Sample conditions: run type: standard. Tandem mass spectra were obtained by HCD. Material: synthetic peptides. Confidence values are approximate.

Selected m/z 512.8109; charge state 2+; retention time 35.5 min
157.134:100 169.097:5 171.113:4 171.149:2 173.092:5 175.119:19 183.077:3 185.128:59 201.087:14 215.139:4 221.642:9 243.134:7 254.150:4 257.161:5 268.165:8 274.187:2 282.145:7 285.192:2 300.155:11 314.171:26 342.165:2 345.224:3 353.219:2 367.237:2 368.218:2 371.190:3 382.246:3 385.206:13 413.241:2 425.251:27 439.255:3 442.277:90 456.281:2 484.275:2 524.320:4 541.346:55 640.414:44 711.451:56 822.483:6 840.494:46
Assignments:
  175.119 y1 +R
  274.187 y2 +V
  345.224 y3 +A
  442.277 y4 +P
  541.346 y5 +V
  640.414 y6 +V
  711.451 y7 +A
  840.494 y8 +E
  185.128 b2 +AL
  314.171 b3 +E
  385.206 b4 +A
  484.275 b5 +V
  257.161 y2-NH3
  425.251 y4-NH3
  524.320 y5-NH3
  822.483 y8-H2O
  157.134 a2
  456.281 a5
  169.097 int. PA
  171.113 int. AV
  173.092 int. EA-CO
  183.077 int. EA-H2O
  201.087 int. EA
  215.139 int. LE-CO
  243.134 int. LE
  268.165 int. VPA
  282.145 int. EAV-H2O
  300.155 int. EAV
  367.237 int. AVVP
  413.241 int. LEAV
Peptide candidates:
- ALEAVVPAVR	very high, 99%
Chemical formula: C46H81N13O13
Precursor error: -0.4 ppm
Cleavages seen: 8 of 9
Precursor neutral mass: 1023.607 Da
Residues whose order the peaks leave open: A1-L2